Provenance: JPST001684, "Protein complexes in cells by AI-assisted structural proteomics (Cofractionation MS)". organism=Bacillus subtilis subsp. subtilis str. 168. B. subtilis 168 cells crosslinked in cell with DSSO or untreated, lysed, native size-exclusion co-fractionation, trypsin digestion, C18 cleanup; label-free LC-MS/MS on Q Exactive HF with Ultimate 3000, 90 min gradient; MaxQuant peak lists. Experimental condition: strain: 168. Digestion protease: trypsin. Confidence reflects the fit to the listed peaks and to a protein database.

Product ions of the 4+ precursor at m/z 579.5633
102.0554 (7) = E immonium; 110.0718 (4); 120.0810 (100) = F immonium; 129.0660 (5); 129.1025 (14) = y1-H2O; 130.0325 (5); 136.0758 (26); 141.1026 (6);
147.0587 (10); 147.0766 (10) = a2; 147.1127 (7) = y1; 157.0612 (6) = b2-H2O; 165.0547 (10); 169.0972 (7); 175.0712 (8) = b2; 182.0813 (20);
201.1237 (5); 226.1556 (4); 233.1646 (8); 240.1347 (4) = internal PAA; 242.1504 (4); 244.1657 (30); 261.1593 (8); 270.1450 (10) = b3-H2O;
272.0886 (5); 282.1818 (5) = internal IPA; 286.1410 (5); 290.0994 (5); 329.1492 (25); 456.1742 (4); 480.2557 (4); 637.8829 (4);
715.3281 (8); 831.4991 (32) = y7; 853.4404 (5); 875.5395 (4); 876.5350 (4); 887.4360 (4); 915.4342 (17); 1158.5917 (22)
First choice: SSIPAADKAEAVVC[+71.0371]APALFLE[+14.0157]K
Confidence: doubtful, 35%
Lower-ranked matches: none of these - leaning, 65%
Observed mass: 2314.224 Da